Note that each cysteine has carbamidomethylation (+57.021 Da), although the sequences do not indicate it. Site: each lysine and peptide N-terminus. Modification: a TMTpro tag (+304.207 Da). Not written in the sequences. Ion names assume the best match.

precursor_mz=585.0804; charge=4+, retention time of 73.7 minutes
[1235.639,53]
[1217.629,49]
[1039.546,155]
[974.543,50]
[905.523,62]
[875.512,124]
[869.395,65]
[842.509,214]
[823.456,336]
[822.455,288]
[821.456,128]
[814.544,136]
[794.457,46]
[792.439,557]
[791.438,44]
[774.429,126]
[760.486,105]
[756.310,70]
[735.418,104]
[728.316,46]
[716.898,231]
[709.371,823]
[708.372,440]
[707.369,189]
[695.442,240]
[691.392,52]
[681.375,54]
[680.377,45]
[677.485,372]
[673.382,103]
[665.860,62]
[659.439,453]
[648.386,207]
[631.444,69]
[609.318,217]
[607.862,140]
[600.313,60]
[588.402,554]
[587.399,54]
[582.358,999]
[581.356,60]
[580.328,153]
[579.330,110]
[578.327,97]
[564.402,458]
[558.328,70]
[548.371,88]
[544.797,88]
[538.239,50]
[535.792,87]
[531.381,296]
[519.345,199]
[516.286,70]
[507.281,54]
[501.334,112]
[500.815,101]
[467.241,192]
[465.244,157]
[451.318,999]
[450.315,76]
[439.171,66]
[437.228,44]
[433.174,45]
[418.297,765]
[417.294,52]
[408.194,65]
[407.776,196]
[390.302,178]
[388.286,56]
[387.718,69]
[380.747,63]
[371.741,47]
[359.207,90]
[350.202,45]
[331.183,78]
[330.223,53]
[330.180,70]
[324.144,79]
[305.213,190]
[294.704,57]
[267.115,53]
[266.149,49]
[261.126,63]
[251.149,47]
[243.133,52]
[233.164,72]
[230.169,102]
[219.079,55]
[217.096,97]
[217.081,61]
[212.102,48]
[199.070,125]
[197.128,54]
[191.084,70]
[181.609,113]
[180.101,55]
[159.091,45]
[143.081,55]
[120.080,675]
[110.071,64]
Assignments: 451.318 (y1+ +K), 564.402 (y2+ +I), 677.485 (y3+ +L), 814.544 (y4+ +H), 407.776 (y4++), 500.815 (y5++ +W), 558.328 (y6++ +D), 607.862 (y7++ +V), 673.382 (y8++ +M), 716.898 (y9++ +S), 418.297 (b1+ +L), 519.345 (b2+ +T), 648.386 (b3+ +E), 735.418 (b4+ +S), 792.439 (b5+ +G), 905.523 (b6+ +L), 501.334 (b2-H2O+), 774.429 (b5-H2O+), 974.543 (b7-H2O+), 390.302 (a1+), 433.174 (int SMVD), 437.228 (int WHL), 439.171 (int DWH), 538.239 (int VDWH), 110.071 (imm. H), 159.091 (imm. W), 305.213 (intact tag)
Call: LTESGLSMVDWHLIK (0.99)
Calculated mass: 2336.3059 Da; Matched intensity: 36%; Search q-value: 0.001; Protein: Heme A synthase COX15 (COX15, Q7KZN9); Location: 92-106; Neutral mass: 2336.292 Da; Order taken from the database: none

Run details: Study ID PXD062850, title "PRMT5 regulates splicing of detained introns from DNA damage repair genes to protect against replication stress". The sample was prepared from Homo sapiens. Conditions of this sample: material: Merkel cell carcinoma cells. Digestion protease: trypsin. The fragmentation method was HCD, and the measurements were made on Orbitrap Eclipse.